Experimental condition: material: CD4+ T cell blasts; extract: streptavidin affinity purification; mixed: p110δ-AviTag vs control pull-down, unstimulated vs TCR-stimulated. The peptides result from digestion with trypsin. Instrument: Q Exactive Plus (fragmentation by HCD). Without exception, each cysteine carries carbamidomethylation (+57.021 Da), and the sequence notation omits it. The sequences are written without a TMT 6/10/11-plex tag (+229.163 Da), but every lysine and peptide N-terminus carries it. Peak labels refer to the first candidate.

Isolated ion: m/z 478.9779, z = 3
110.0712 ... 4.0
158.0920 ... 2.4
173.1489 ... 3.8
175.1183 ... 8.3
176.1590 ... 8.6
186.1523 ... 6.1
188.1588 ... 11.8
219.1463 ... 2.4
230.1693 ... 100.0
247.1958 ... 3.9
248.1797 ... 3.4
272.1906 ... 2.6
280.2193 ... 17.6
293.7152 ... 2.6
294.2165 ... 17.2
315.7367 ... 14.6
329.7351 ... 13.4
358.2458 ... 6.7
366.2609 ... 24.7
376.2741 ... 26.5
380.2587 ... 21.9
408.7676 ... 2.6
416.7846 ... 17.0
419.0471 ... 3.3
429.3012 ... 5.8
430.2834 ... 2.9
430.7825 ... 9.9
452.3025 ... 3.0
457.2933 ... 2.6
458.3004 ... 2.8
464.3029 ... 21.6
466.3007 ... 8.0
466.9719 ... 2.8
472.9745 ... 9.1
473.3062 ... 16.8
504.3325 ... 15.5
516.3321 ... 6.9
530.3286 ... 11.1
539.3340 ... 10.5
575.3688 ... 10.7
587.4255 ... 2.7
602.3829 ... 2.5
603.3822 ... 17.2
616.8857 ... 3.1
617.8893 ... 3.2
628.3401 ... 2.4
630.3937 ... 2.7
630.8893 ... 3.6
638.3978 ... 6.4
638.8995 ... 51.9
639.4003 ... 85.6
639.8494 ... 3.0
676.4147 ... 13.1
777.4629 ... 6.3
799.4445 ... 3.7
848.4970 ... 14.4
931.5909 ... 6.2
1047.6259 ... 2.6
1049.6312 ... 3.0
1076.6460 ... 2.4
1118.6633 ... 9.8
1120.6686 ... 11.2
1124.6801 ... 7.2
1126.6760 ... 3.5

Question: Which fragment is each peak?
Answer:
y_1 +K: 376.2741
y_2 +Q: 504.3325
y_3 +A: 575.3688
y_4 +T: 676.4147
y_5 +T: 777.4629
y_6 +A: 848.4970
b_1 +K: 587.4255
b_1²⁺: 294.2165
b_2²⁺ +A: 329.7351
b_3²⁺ +T: 380.2587
b_4²⁺ +T: 430.7825
b_5 +A: 931.5909
b_5²⁺: 466.3007
b_6²⁺ +Q: 530.3286
b_5-H2O²⁺: 457.2933
precursor-H2O³⁺: 472.9745
precursor-NH3³⁺: 473.3062
tag ion: 230.1693

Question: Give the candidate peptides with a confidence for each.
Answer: KATTAQK
Match confidence: firm

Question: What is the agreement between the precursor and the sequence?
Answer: The computed m/z is 478.9798; the error is therefore -3.9 ppm.

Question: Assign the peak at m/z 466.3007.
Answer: Assignment for m/z 466.3007: b_5²⁺, i.e. the first 5 residues (KATTA), charge 2+.